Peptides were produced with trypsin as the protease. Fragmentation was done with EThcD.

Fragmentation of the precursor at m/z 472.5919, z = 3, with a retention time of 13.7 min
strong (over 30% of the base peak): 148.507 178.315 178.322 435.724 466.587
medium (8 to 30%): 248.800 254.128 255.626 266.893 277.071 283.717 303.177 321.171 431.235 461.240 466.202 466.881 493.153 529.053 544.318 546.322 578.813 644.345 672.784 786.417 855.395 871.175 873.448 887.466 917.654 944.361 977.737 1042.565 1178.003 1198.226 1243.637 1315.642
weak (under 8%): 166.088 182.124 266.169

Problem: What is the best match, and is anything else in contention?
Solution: REQLNQTGLQTK
Probability: 99%

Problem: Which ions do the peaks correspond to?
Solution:
* 546.32 = y5
* 873.45 = z8
* 1243.64 = z11
* 321.17 = b5++
* 435.72 = b7++
* 303.18 = c2
* 431.24 = c3
* 544.32 = c4
* 786.42 = c6
* 887.47 = c7
* 466.59 = precursor-H2O+++